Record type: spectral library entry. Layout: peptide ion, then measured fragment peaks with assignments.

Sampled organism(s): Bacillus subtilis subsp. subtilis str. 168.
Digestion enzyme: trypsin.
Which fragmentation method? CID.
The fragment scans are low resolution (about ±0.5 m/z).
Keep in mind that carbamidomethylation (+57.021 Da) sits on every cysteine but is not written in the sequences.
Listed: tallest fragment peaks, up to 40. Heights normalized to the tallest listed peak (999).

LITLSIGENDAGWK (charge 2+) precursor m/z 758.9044
310.23 72 b3-18
328.24 58 b3
390.16 85 y3
397.16 64
492.26 160
510.31 127 b5-18
528.39 63 b5
605.31 184
623.43 143 b6-18
636.93 76 y12-18^2
645.81 151 y12^2
680.53 59 b7-18
687.45 80
690.35 144 y6
697.36 55
701.79 160
714.47 132
715.52 163
723.51 120
727.67 66
728.57 117
730.50 63
737.08 522
738.24 85
739.05 63
740.67 217
741.48 123
742.51 130
743.42 100
744.21 153
746.73 106
749.28 71
750.01 276 precursor-18^2
813.50 66
819.37 207 y7
876.39 999 y8
989.46 383 y9
1076.52 426 y10
1189.66 124 y11
1290.69 172 y12
Confidence in the match: 99%

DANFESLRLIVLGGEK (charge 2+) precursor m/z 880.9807
390.20 265 y4
503.32 310 y5
593.08 81 y11^2
602.43 320 y6
685.49 82
779.40 78
788.15 204 y14^2
823.74 999 y15^2
828.68 144 y8
845.55 69
858.75 88
859.73 94
862.75 85
863.68 136
866.06 92
872.31 132 precursor-18^2
933.42 114 b8
984.68 120 y9
985.63 69 y9 M+1
1046.66 108 b9
1065.42 69
1073.73 73
1083.86 73
1097.63 74
1098.52 71
1131.81 124
1159.70 436 b10
1160.70 180 b10 M+1
1184.95 178 y11
1185.83 72 y11 M+1
1230.90 71 a11
1258.79 535 b11
1259.79 285 b11 M+1
1313.88 123 y12
1371.87 439 b12
1372.86 210 b12 M+1
1428.95 180 b13
1486.02 100 b14
1614.96 174 b15
1615.96 118 b15 M+1
Confidence in the match: 99%

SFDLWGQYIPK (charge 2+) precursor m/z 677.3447
207.11 84 a2
244.11 389 y2
350.15 320 b3
357.31 95 y3
435.24 108 a4
463.21 171 b4
520.45 91 y4
587.12 78
620.11 121
631.39 165 y5-17 or b5-18
633.09 200
634.73 93
646.66 90
648.25 213
649.31 424 b5
650.76 89
655.24 103
656.16 87
657.22 138
659.69 107
660.58 120
662.00 143
662.89 191
663.50 91
665.20 109
668.29 223 precursor-18^2
668.98 110
705.45 996 y6
727.26 83
834.36 77 b7
867.67 82
891.57 866 y7
979.46 97 b8-18
997.48 245 b8
1004.67 79 y8
1092.59 204 b9-18
1093.49 82
1109.88 93
1110.57 999 b9
1119.69 229 y9
Confidence in the match: 99%

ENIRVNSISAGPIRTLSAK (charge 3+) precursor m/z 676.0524
398.40 104
441.29 104
443.42 163 y8^2
471.87 181 y9^2
507.23 123 y10^2 or b9^2
550.94 231 y11^2
633.35 242 y18^3
654.64 292
655.42 104
658.45 161 y6-17
659.41 146
662.02 257
664.52 290
667.96 206
708.37 130 b6-18 or y14^2
795.46 140 b7-18
796.52 153
813.37 217 b7
814.35 189
861.82 334 b16^2
862.66 127
870.67 122
885.63 321 y8
886.62 191 y8 M+1
896.32 234
905.26 394 b17^2
906.18 184
925.72 116
926.71 593 b8
927.53 228 b8 M+1
931.77 177 b18-18^2
940.81 999 b18^2
941.68 284
942.65 351 y9
943.64 148 y9 M+1
949.70 415
1013.66 169 y10 or b9
1014.67 112
1100.69 232 y11
1101.69 162 y11 M+1
Confidence in the match: 99%